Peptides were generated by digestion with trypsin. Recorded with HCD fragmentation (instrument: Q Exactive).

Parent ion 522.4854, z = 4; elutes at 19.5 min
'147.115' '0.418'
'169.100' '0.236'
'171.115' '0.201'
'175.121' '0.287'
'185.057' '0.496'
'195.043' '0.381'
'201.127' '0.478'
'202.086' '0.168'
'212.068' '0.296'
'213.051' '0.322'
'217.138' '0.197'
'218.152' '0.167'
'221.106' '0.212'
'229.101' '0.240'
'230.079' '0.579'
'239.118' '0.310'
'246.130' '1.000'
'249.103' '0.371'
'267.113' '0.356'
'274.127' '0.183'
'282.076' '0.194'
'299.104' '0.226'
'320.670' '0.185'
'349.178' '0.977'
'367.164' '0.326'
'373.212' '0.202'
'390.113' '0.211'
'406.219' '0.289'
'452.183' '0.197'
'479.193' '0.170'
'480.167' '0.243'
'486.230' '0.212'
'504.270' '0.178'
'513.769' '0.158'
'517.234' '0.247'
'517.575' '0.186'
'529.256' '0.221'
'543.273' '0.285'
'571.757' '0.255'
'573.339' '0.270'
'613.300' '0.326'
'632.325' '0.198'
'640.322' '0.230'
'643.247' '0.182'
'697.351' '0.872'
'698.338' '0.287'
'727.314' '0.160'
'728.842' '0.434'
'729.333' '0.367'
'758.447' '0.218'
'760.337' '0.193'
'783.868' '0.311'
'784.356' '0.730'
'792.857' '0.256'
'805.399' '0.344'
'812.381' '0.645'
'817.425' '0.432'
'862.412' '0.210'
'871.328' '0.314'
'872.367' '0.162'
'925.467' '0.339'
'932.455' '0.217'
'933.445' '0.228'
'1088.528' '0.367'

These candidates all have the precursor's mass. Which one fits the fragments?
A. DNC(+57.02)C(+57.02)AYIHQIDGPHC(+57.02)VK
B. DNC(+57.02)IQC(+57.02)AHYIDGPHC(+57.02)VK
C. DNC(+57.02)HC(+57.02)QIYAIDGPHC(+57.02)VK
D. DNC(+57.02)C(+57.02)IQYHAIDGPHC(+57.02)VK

B fits best.

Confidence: high, 99%
What each peak is: 147.12 = y(1) | 202.09 = a(2) | 212.07 = b(2)-H2O | 213.05 = b(2)-NH3 | 230.08 = b(2) | 320.67 = y(5)++ | 349.18 = y(6)++ | 390.11 = b(3) | 406.22 = y(3) | 486.23 = y(12)+++ | 543.27 = y(4) | 613.30 = y(10)++ | 640.32 = y(5) | 697.35 = y(6) | 728.84 = y(12)++ | 783.87 = y(13)-H2O++ | 784.36 = y(13)-NH3++ | 792.86 = y(13)++ | 812.38 = y(7) | 925.47 = y(8) | 1088.53 = y(9)